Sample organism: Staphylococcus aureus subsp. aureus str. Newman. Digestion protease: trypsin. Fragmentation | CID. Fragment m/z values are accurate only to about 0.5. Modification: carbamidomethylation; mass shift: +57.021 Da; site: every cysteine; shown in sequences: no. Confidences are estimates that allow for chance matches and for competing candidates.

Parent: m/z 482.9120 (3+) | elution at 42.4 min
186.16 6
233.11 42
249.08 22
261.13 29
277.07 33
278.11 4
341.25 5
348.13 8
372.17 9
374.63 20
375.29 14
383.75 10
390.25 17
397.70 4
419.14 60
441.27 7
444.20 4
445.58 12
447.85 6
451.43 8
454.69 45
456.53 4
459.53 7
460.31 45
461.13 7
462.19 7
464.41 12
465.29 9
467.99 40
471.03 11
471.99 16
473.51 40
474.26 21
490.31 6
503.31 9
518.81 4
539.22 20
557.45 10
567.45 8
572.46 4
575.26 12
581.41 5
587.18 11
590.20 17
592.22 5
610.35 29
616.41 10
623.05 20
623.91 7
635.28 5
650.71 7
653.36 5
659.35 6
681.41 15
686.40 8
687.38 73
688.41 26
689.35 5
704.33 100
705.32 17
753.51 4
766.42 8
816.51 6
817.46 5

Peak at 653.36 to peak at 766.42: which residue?
The observed gap, 113.06, agrees with the residue mass of leucine or isoleucine (L/I), 113.08.

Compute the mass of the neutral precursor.
Computed: 1445.714 Da. Method: (m/z − 1.00728) × 3.

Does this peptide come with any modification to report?
None to report.

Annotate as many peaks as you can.
467.99 y4+; 539.22 y5+; 610.35 y6+; 681.41 y7+; 341.25 y7++; 397.70 y8++; 441.27 y9++; 653.36 b6+; 766.42 b7+; 383.75 b7++; 419.14 b8++; 454.69 b9++; 490.31 b10++; 518.81 b11++; 650.71 b13++; 249.08 b2-H2O+; 635.28 b6-H2O+; 374.63 b7-H2O++

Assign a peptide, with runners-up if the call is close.
HEEVASLAAAGYTK (0.99)

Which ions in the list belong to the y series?
y4, y5, y6, y7, y8 and y9.

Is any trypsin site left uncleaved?
No missed cleavages.

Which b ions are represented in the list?
b6, b7, b8, b9, b10, b11 and b13.